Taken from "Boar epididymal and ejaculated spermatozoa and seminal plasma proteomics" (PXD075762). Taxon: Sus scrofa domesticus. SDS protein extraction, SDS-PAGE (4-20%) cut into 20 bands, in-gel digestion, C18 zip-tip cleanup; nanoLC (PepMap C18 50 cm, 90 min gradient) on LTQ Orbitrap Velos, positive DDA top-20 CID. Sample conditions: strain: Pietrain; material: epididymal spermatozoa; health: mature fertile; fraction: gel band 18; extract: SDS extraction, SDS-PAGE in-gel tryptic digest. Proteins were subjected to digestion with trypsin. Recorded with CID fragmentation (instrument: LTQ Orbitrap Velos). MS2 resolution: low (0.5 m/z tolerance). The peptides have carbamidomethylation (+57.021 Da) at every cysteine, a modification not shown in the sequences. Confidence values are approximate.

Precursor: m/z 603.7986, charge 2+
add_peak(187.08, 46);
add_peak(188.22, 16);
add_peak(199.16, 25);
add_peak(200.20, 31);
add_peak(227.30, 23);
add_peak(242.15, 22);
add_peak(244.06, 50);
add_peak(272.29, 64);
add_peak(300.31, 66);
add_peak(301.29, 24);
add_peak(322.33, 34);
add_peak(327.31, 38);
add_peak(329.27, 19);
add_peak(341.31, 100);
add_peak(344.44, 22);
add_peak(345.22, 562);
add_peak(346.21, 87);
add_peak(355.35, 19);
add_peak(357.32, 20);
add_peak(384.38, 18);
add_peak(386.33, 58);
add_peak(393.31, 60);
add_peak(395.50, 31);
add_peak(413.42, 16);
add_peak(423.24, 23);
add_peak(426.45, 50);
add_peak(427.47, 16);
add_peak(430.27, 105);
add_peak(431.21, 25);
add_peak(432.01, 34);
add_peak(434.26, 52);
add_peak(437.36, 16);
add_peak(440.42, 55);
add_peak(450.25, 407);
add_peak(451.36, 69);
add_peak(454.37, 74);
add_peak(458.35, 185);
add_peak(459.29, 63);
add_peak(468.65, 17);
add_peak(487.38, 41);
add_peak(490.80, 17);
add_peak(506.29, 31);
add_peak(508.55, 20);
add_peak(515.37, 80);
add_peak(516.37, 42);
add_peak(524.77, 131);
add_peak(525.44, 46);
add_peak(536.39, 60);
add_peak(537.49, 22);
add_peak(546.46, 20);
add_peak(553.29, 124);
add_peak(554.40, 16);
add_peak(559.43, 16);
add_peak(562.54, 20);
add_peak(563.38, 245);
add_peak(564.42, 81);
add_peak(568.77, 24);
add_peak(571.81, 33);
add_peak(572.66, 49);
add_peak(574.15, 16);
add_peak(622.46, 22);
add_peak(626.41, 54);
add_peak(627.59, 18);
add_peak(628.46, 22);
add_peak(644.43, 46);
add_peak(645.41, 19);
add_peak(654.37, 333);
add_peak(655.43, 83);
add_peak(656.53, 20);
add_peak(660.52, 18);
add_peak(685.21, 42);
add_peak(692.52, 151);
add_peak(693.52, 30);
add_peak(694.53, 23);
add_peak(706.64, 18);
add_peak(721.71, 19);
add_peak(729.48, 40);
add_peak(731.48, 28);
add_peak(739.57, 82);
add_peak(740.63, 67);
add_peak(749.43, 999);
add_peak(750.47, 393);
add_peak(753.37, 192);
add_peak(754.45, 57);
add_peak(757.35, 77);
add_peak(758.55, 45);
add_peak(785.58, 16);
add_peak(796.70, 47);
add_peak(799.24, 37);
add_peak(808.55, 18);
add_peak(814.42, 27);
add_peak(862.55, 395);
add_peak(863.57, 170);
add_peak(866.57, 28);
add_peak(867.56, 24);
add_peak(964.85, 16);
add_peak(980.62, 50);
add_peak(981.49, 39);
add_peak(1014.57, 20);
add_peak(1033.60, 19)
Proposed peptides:
#1 TGWIGELGAM(ox)R | firm, 99%
Modifications: oxidation on M10
Formula: C52H83N15O16S
Calculated monoisotopic mass: 1205.5863 Da
Mass error: -3.0 ppm
Explained intensity: 62%
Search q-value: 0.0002
Protein match: Amine oxidase (IL4I1, A0A8D0TQD1)
Protein positions: 115-125
Observed mass: 1205.583 Da
Residues the ladder does not order: M10-R11
Marked peaks: y(2) (322.33), b(3)-H2O (327.31), b(3) (345.22), y(3) (393.31), a(4) (430.27), y(4) (450.25), y(4) isotope (451.36), b(4) (458.35), b(4) isotope (459.29), a(5) (487.38), b(5) (515.37), y(9)++ (524.77), y(10)++ (553.29), y(5) (563.38), y(5) isotope (564.42), b(6)-H2O (626.41), b(6)-H2O isotope (627.59), b(6) (644.43), b(6) isotope (645.41), y(6) (692.52), y(6) isotope (693.52), a(7) (729.48), y(7)-H2O (731.48), b(7)-H2O (739.57), y(7) (749.43), y(7) isotope (750.47), b(8) (814.42), y(8) (862.55), y(8) isotope (863.57), b(10)-H2O (1014.57)